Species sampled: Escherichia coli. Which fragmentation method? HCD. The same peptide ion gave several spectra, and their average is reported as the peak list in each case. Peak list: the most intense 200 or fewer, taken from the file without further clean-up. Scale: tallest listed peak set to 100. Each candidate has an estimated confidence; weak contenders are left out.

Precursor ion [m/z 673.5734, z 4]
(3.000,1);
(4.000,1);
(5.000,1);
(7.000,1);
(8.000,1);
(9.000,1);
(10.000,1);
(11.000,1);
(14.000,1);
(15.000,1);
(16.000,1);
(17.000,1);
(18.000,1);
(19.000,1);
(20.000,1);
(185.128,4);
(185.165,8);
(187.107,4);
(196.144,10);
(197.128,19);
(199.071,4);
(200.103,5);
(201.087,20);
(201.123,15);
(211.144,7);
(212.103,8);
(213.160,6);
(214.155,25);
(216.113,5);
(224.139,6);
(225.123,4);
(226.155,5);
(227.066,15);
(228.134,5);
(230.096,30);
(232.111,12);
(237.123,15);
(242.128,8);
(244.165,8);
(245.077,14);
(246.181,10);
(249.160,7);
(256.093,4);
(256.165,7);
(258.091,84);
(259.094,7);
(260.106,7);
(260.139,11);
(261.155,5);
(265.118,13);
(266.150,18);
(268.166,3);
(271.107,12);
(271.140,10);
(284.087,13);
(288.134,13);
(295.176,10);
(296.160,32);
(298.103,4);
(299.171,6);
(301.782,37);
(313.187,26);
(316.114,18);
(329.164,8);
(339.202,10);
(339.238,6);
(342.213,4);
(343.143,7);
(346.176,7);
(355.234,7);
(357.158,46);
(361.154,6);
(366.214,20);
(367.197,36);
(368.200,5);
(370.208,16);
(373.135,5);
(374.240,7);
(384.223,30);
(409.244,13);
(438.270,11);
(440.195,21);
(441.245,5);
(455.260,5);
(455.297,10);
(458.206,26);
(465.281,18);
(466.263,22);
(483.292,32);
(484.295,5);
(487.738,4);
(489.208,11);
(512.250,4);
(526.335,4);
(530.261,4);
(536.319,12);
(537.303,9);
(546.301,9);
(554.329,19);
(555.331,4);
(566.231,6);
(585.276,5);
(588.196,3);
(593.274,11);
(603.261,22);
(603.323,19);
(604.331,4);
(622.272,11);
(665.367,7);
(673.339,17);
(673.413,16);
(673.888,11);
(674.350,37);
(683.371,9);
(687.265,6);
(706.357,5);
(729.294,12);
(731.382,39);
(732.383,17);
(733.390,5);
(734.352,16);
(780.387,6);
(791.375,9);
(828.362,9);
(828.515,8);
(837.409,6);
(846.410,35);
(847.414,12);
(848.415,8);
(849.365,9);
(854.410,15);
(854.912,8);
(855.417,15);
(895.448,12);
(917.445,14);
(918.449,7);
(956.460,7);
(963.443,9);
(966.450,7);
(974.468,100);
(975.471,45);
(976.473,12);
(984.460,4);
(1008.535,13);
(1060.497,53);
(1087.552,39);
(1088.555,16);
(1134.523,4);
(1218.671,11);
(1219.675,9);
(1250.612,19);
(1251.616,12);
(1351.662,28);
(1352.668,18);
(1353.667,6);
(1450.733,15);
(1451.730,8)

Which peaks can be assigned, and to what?
* 185.128 = internal-IA
* 201.087 = internal-AE
* 201.123 = internal-VT
* 214.155 = a2
* 224.139 = b2-H2O
* 225.123 = b2-NH3
* 227.066 = internal-ED-H2O
* 230.096 = internal-PC[Carbamidomethyl]-CO
* 232.111 = internal-C[Carbamidomethyl]V-CO
* 237.123 = internal-TY-CO
* 245.077 = internal-ED
* 246.181 = y2
* 256.165 = internal-IAA
* 258.091 = internal-PC[Carbamidomethyl]
* 259.094 = internal-PC[Carbamidomethyl] iso1
* 260.106 = internal-C[Carbamidomethyl]V
* 265.118 = internal-TY
* 295.176 = b3-H2O
* 296.160 = b3-NH3
* 298.103 = internal-AED-H2O
* 313.187 = b3
* 316.114 = internal-AED
* 343.143 = internal-C[Carbamidomethyl]VT-H2O
* 355.234 = internal-IAAV
* 357.158 = internal-PC[Carbamidomethyl]V
* 361.154 = internal-C[Carbamidomethyl]VT
* 366.214 = b4-H2O
* 367.197 = b4-NH3
* 368.200 = b4-NH3 iso1
* 373.135 = internal-AEDG
* 384.223 = b4
* 409.244 = y3
* 455.297 = a5
* 458.206 = internal-PC[Carbamidomethyl]VT
* 465.281 = b5-H2O
* 466.263 = b5-NH3
* 483.292 = b5
* 484.295 = b5 iso1
* 487.738 = y10(2+)
* 526.335 = a6
* 536.319 = b6-H2O
* 537.303 = b6-NH3
* 546.301 = y4
* 554.329 = b6
* 555.331 = b6 iso1
* 603.323 = y5
* 604.331 = y5 iso1
* 665.367 = b7-H2O
* 683.371 = b7
* 731.382 = y7
* 732.383 = y7 iso1
* 733.390 = y7 iso2
* 734.352 = internal-PC[Carbamidomethyl]VTYI
* 780.387 = b8-H2O
* 837.409 = b9-H2O
* 846.410 = y8
* 847.414 = y8 iso1
* 848.415 = y8 iso2
* 854.410 = y16(2+)
* 854.912 = y16(2+) iso1
* 855.417 = y16(2+) iso2
* 917.445 = y9
* 918.449 = y9 iso1
* 956.460 = y10-H2O
* 966.450 = b10-H2O
* 974.468 = y10
* 975.471 = y10 iso1
* 976.473 = y10 iso2
* 984.460 = b10
* 1087.552 = y11
* 1088.555 = y11 iso1
* 1250.612 = y12
* 1251.616 = y12 iso1
* 1351.662 = y13
* 1352.668 = y13 iso1
* 1353.667 = y13 iso2
* 1450.733 = y14
* 1451.730 = y14 iso1

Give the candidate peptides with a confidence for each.
QIAAVAEDGEPC[Carbamidomethyl]VTYIGADGAGHYVK (confidence 99%)

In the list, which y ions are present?
y2, y3, y4, y5, y7, y8, y9, y10, y11, y12, y13, y14 and y16.

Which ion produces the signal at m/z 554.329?
The ion b6 gives the peak at m/z 554.329; it corresponds to the first 6 residues (QIAAVA), charge 1+.